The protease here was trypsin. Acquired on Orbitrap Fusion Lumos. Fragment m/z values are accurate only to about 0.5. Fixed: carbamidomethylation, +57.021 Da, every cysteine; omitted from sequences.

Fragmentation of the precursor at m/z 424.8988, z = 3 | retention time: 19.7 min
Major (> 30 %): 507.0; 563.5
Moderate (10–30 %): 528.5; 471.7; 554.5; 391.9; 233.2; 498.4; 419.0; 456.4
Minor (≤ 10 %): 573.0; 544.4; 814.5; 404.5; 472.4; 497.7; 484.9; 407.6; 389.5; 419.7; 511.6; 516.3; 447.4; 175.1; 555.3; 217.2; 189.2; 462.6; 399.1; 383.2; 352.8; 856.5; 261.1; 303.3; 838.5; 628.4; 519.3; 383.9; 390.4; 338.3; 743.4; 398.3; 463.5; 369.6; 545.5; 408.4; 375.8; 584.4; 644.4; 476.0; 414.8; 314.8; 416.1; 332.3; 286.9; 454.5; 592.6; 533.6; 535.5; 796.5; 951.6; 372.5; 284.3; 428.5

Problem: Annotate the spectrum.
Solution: y1 +R (175.1), y4 +GKR (516.3), y6^2 +HE (391.9), y7^2 +E (456.4), y8^2 +T (507.0), y9^2 +L (563.5), b2 +FL (261.1), b7 (814.5), b8^2 +K (471.7), y9-H2O^2 (554.5), a2 (233.2), y4-H2O or y8-NH3^2 (498.4), precursor-H2O^3 (419.0)

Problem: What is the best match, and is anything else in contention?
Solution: FLTEHEGKRR
Est. probability: 99%

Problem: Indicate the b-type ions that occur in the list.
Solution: b2, b7 and b8.

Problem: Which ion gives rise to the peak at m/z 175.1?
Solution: Ion: y1. m/z: 175.1. Corresponds to the last residue (R), charge 1+.

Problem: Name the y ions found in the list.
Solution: y1, y4, y6, y7, y8 and y9.